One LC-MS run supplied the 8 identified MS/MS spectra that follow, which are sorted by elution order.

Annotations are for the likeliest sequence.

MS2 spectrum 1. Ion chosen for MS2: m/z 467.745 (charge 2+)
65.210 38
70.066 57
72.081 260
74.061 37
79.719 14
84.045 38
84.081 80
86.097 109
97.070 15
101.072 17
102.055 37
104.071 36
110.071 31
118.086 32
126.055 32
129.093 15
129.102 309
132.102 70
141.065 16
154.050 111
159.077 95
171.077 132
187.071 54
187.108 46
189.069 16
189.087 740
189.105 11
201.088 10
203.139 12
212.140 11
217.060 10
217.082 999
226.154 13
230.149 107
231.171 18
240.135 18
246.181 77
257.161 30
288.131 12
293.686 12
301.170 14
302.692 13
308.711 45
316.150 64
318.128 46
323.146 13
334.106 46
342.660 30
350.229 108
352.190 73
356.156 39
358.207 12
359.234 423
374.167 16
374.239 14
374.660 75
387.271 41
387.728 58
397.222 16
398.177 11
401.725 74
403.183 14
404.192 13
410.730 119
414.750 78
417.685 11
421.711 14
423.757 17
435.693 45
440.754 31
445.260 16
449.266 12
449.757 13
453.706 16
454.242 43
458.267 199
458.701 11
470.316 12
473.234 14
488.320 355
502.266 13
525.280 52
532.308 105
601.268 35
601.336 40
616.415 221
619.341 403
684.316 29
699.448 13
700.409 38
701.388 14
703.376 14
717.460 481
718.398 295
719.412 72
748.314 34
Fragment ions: 118.086 [y1 +V]; 246.181 [y2 +K]; 374.239 [y3 +Q]; 532.308 [y5 +GT]; 619.341 [y6 +S]; 217.082 [b2 +SE]; 316.150 [b3 +V]; 403.183 [b4 +S]; 601.336 [y6-H2O]; 301.170 [y6-H2O^2+]; 701.388 [y7-NH3]; 189.087 [a2]; 141.065 [int. GT-H2O]; 159.077 [int. GT]; 187.108 [int. VS]; 257.161 [int. QK]; 358.207 [int. TQK]; 374.167 [int. SGTQ]; 72.081 [V immonium]; 74.061 [T immonium]; 84.045 [E-H2O immonium]; 84.081 [K-NH3 immonium]; 101.072 [Q immonium]; 102.055 [E immonium]
Assignment: SEVSGTQKV
Confidence: 99%
Close rivals: none
Modified residues: none; Monoisotopic mass: 933.4767 Da; Matched intensity: 41%; Protein match: Trinucleotide repeat-containing gene 6A protein (TNRC6A, Q8NDV7); Neutral mass: 933.475 Da; Order not shown by the fragments: S1-E2, G5-T6

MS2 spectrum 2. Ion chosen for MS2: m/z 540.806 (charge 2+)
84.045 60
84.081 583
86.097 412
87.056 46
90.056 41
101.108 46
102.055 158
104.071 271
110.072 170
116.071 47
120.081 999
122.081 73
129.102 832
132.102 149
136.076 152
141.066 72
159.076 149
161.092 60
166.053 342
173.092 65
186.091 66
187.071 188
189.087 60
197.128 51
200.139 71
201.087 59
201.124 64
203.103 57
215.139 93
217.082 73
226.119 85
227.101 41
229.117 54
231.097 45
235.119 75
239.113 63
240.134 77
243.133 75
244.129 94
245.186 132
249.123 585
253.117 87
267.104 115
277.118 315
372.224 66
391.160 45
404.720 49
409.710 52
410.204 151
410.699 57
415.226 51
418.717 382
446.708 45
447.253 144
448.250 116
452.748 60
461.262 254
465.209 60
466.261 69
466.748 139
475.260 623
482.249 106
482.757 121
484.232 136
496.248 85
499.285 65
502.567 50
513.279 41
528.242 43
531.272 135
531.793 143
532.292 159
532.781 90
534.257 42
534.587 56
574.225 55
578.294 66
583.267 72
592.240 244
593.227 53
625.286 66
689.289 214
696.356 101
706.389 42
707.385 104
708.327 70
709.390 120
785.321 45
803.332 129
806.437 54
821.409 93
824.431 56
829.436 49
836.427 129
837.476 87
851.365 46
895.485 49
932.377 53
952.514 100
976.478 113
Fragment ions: 132.102 [y1 +L]; 245.186 [y2 +I]; 709.390 [y6]; 837.476 [y7 +K]; 952.514 [y8 +D]; 244.129 [b2 +KD]; 372.224 [b3 +K]; 707.385 [b6 +PTH]; 836.427 [b7 +E]; 418.717 [b7^2+]; 475.260 [b8^2+ +I]; 226.119 [b2-H2O]; 227.101 [b2-NH3]; 409.710 [b7-H2O^2+]; 410.204 [b7-NH3^2+]; 466.748 [b8-NH3^2+]; 101.108 [a1]; 532.292 [precursor-NH3^2+]; 465.209 [int. PTHE]; 578.294 [int. PTHEI]; 84.045 [E-H2O immonium]; 84.081 [K-NH3 immonium]; 86.097 [L/I immonium]; 102.055 [E immonium]; 110.072 [H immonium]
Assignment: KDKPTHEIL
Confidence: 99%
Close rivals: none
Modified residues: none; Monoisotopic mass: 1079.5975 Da; Matched intensity: 32%; Protein match: Phosphorylase b kinase regulatory subunit beta (PHKB, Q93100); Neutral mass: 1079.597 Da; Order not shown by the fragments: P4-H6
Probably mixed in: GEAKIKSDYA, charge 2, m/z 541.28; its peaks: 90.056 [y1]; 187.071 [b2]; 253.117 [y2]; 499.285 [b5]; 696.356 [y6]; 829.436 [b8]; 895.485 [y8]

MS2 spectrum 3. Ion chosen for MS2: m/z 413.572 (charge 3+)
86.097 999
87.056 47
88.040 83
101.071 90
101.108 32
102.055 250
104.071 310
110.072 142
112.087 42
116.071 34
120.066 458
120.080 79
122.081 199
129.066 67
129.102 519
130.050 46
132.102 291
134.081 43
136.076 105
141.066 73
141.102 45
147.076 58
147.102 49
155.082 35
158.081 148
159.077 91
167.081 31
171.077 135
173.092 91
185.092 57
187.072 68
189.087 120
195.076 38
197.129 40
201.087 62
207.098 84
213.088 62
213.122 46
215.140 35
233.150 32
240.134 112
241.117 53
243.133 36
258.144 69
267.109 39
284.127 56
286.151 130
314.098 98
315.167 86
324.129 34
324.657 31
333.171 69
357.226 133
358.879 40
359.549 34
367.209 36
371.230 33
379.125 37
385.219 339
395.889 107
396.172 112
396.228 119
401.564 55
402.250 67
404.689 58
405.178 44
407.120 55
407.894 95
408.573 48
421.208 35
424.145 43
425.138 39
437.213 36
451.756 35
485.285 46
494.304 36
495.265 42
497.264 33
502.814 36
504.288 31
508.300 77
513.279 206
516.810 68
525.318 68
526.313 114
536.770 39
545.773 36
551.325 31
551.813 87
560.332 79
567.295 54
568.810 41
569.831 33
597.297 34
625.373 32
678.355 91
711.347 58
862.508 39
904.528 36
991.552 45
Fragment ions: 120.066 [y1 +T]; 207.098 [y2 +S]; 258.144 [b2 +KE]; 421.208 [b3 +Y]; 678.355 [b5 +KE]; 516.810 [b8^2+ +KLL]; 560.332 [b9^2+ +S]; 102.055 [y1-H2O]; 189.087 [y2-H2O]; 240.134 [b2-H2O]; 241.117 [b2-NH3]; 451.756 [b7-NH3^2+]; 508.300 [b8-NH3^2+]; 551.325 [b9-H2O^2+]; 551.813 [b9-NH3^2+]; 101.108 [a1]; 407.894 [precursor-NH3^3+]; 371.230 [int. EKL]; 86.097 [L/I immonium]; 136.076 [Y immonium]
Assignment: KEYKEKLLST
Confidence: 98%
Close rivals: none
Modified residues: none; Monoisotopic mass: 1237.6918 Da; Matched intensity: 32%; Protein match: Centromere protein K (CENPK, Q9BS16); Neutral mass: 1237.694 Da; Order not shown by the fragments: K1-E2, K4-E5, K6-L8

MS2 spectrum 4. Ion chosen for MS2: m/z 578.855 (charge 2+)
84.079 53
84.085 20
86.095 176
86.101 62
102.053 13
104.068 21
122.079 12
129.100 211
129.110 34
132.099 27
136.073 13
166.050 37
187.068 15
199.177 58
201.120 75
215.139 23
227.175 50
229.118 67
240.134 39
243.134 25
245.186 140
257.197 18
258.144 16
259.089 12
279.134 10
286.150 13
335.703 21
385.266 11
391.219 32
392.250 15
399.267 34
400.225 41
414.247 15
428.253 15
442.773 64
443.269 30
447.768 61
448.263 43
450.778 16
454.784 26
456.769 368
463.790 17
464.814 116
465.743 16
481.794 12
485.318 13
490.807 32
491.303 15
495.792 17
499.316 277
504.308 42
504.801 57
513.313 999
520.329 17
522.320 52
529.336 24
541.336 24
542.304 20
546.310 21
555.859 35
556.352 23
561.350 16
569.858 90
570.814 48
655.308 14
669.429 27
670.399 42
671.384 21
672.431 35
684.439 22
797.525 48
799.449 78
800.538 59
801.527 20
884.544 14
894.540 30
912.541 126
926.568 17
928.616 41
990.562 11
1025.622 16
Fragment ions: 245.186 [y2 +IL]; 286.150 [b2 +RE]; 414.247 [b3 +K]; 542.304 [b4 +Q]; 670.399 [b5 +K]; 335.703 [b5^2+]; 799.449 [b6 +E]; 400.225 [b6^2+]; 912.541 [b7 +L]; 456.769 [b7^2+]; 1025.622 [b8 +I]; 513.313 [b8^2+]; 227.175 [y2-H2O]; 391.219 [b6-H2O^2+]; 447.768 [b7-H2O^2+]; 504.308 [b8-H2O^2+]; 504.801 [b8-NH3^2+]; 569.858 [precursor-H2O^2+]; 215.139 [int. EL-CO]; 240.134 [int. EK-H2O]; 243.134 [int. EL]; 258.144 [int. EK]; 86.095 [L/I immonium]
Assignment: REKQKELIL
Confidence: 99%
Close rivals: none
Modified residues: none; Monoisotopic mass: 1155.6976 Da; Matched intensity: 54%; Protein match: RUN domain-containing protein 1 (RUNDC1, Q96C34); Neutral mass: 1155.695 Da; Order not shown by the fragments: R1-E2

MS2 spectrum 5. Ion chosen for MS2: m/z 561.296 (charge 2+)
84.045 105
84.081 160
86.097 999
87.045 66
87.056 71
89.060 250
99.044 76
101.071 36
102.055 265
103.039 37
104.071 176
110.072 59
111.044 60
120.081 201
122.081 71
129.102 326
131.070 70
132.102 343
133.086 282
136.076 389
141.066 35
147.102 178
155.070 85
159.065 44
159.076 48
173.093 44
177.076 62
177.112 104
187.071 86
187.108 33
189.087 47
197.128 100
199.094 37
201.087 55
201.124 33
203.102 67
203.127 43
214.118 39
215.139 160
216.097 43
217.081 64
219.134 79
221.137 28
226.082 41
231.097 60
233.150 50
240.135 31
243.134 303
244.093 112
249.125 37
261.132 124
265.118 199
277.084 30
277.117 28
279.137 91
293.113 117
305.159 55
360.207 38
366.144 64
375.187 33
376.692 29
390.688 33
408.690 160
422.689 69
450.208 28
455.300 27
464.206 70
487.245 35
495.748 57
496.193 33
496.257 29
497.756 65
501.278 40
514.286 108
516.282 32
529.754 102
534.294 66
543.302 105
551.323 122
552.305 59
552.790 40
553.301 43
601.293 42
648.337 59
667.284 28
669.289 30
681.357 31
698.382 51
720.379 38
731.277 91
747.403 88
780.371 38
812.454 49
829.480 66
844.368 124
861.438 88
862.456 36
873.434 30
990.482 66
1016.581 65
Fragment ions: 132.102 [y1 +I]; 375.187 [y3 +NE]; 829.480 [y7]; 293.113 [b2 +YE]; 534.294 [b4 +KI]; 648.337 [b5 +N]; 747.403 [b6 +V]; 861.438 [b7 +N]; 990.482 [b8 +E]; 495.748 [b8^2+]; 243.134 [y2-H2O]; 812.454 [y7-NH3]; 516.282 [b4-H2O]; 265.118 [a2]; 455.300 [int. KINV]; 84.045 [E-H2O immonium]; 84.081 [K-NH3 immonium]; 86.097 [L/I immonium]; 87.056 [N immonium]; 102.055 [E immonium]; 136.076 [Y immonium]
Assignment: YEKINVNEI
Confidence: 99%
Close rivals: none
Modified residues: none; Monoisotopic mass: 1120.5764 Da; Matched intensity: 38%; Protein match: Probable ATP-dependent RNA helicase DDX10 (DDX10, Q13206); Neutral mass: 1120.577 Da; Order not shown by the fragments: Y1-E2, K3-I4

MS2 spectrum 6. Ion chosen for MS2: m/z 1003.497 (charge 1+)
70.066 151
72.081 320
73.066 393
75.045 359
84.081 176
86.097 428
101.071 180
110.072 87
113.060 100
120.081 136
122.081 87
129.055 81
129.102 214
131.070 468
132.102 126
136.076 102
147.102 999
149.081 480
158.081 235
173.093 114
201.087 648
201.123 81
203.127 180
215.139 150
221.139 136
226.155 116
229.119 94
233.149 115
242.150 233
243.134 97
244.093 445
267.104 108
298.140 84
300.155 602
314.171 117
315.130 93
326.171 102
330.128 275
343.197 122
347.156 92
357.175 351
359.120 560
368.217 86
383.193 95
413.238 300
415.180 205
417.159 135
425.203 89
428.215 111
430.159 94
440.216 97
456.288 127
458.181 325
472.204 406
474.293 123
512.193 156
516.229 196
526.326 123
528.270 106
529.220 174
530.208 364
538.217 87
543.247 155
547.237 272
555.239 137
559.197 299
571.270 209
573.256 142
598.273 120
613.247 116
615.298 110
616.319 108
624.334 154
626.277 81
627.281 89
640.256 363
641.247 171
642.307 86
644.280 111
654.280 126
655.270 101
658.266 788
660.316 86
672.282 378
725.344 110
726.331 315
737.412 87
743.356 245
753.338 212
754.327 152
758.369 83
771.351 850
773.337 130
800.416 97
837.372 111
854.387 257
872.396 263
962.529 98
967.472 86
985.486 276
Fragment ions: 132.102 [y1 +I]; 233.149 [y2 +T]; 474.293 [y4 +QL]; 201.087 [b2 +AE]; 300.155 [b3 +V]; 415.180 [b4 +D]; 530.208 [b5 +D]; 658.266 [b6 +Q]; 771.351 [b7 +L]; 872.396 [b8 +T]; 215.139 [y2-H2O]; 512.193 [b5-H2O]; 640.256 [b6-H2O]; 641.247 [b6-NH3]; 753.338 [b7-H2O]; 754.327 [b7-NH3]; 854.387 [b8-H2O]; 173.093 [a2]; 743.356 [a7]; 985.486 [precursor-H2O]; 330.128 [int. VDD]; 343.197 [int. QLT]; 357.175 [int. DQL]; 359.120 [int. DDQ]; 472.204 [int. DDQL]; 72.081 [V immonium]; 86.097 [L/I immonium]; 101.071 [Q immonium]
Assignment: AEVDDQLTI
Confidence: 99%
Close rivals: none
Modified residues: none; Monoisotopic mass: 1002.4870 Da; Matched intensity: 42%; Protein match: Nuclear pore complex protein Nup133 (NUP133, Q8WUM0); Neutral mass: 1002.490 Da; Order not shown by the fragments: A1-E2

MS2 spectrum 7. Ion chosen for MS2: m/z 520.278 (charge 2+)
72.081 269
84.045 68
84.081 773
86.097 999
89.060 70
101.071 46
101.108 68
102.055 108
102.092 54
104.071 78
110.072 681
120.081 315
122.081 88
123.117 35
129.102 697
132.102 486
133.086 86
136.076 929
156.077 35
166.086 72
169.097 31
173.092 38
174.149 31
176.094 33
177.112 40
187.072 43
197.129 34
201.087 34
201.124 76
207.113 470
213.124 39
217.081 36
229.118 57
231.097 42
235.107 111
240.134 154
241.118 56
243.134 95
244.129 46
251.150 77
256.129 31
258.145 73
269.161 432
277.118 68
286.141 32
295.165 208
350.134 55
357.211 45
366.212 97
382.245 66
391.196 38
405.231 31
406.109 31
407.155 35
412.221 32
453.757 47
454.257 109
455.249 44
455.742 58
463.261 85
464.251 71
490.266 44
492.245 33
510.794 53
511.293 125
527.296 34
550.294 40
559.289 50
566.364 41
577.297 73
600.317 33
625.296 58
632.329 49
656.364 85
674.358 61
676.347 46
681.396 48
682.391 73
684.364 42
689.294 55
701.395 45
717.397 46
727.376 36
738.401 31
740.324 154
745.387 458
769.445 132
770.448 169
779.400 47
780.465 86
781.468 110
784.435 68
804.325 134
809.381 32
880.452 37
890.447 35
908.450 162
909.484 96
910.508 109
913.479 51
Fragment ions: 132.102 [y1 +L]; 295.165 [y2 +Y]; 463.261 [y4 +PA]; 550.294 [y5 +S]; 244.129 [b2 +KD]; 391.196 [b3 +F]; 490.266 [b4 +V]; 577.297 [b5 +S]; 674.358 [b6 +P]; 745.387 [b7 +A]; 908.450 [b8 +Y]; 559.289 [b5-H2O]; 727.376 [b7-H2O]; 890.447 [b8-H2O]; 101.108 [a1]; 717.397 [a7]; 880.452 [a8]; 256.129 [int. SPA]; 72.081 [V immonium]; 84.081 [K-NH3 immonium]; 86.097 [L/I immonium]; 120.081 [F immonium]; 136.076 [Y immonium]
Assignment: KDFVSPAYL
Confidence: 99%
Close rivals: none
Modified residues: none; Monoisotopic mass: 1038.5386 Da; Matched intensity: 43%; Protein match: Glycerophosphodiester phosphodiesterase 1 (GDE1, Q9NZC3); Neutral mass: 1038.541 Da; Order not shown by the fragments: K1-D2
Probably mixed in: KEVDALLHL, charge 2, m/z 519.30; its peaks: 258.145 [b2]; 269.161 [y2]; 357.211 [b3]; 382.245 [y3]; 566.364 [y5]; 656.364 [b6]; 681.396 [y6]; 769.445 [b7]; 780.465 [y7]

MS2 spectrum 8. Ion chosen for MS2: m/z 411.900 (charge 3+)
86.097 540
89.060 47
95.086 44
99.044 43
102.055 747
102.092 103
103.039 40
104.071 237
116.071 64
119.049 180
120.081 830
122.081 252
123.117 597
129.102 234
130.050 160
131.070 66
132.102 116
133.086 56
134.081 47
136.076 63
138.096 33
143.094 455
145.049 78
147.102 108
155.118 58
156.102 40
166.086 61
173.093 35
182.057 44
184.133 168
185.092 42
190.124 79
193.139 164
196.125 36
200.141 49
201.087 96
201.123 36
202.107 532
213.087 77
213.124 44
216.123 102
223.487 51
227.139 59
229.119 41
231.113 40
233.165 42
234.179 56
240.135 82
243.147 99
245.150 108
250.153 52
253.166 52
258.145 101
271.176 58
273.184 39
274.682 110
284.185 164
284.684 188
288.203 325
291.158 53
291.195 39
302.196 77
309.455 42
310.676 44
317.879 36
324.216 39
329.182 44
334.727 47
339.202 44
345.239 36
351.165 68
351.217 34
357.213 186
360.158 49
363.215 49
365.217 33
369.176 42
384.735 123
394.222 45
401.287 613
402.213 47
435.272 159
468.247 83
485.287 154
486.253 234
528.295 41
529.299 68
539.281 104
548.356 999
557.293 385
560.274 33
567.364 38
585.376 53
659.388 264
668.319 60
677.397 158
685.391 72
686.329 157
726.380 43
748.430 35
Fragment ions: 132.102 [y1 +L]; 288.203 [y2 +R]; 401.287 [y3 +L]; 548.356 [y4 +F]; 274.682 [y4^2+]; 677.397 [y5 +E]; 339.202 [y5^2+]; 748.430 [y6 +A]; 258.145 [b2 +KE]; 357.213 [b3 +V]; 486.253 [b4 +E]; 557.293 [b5 +A]; 686.329 [b6 +E]; 271.176 [y2-NH3]; 659.388 [y5-H2O]; 240.135 [b2-H2O]; 468.247 [b4-H2O]; 539.281 [b5-H2O]; 668.319 [b6-H2O]; 529.299 [a5]; 173.093 [int. EA-CO]; 201.087 [int. EA]; 201.123 [int. EV-CO]; 229.119 [int. EV]; 86.097 [L/I immonium]; 102.055 [E immonium]; 120.081 [F immonium]
Assignment: KEVEAEFLRL
Confidence: 99%
Close rivals: none
Modified residues: none; Monoisotopic mass: 1232.6765 Da; Matched intensity: 49%; Protein match: Inositol 1,4,5-triphosphate receptor associated 2 (IRAG2, Q12912); Neutral mass: 1232.678 Da; Order not shown by the fragments: K1-E2

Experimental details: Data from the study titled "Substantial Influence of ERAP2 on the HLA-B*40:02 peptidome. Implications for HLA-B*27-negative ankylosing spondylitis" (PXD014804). Organism of origin: Homo sapiens. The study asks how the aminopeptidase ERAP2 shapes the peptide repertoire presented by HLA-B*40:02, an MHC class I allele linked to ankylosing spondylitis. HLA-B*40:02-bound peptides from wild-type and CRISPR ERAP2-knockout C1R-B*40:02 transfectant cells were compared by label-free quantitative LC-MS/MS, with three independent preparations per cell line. Conditions of this sample: strain: HMy2.C1R transfected with HLA-B*40:02; material: B lymphoblastoid cells; extract: HLA class I-bound peptides (W6/32 immunoaffinity, acid elution). Peptides analyzed as is, no protease digest. Spectra were recorded on Q Exactive using HCD fragmentation.